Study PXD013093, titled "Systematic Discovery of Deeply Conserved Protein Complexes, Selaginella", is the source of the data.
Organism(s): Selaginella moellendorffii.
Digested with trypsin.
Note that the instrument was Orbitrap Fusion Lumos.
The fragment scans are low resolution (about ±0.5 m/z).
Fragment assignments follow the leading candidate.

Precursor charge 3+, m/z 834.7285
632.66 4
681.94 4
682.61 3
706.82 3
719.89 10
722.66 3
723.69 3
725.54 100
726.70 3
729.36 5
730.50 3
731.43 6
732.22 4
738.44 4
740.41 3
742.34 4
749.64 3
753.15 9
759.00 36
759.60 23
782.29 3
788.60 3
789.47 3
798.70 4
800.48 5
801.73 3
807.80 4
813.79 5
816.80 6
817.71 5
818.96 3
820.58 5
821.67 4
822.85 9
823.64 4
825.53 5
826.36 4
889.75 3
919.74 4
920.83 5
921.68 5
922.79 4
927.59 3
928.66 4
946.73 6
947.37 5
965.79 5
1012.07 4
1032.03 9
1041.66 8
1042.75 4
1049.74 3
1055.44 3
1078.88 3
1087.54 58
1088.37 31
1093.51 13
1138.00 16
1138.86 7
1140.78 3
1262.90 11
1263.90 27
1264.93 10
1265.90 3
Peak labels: 1138.00 (y20(2+)) | 759.00 (y20(3+))
Plausible peptides: {"DITPM[Oxidation]GGFAHYGVVNEDYIM[Oxidation]IK": "probable"}
Modified residues: oxidation on M5 and oxidation on M20; Matched intensity: 9%; Cleavages seen: 1 of 21; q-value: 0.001; Order not fixed by the main ion series: D1-I2, T3-K22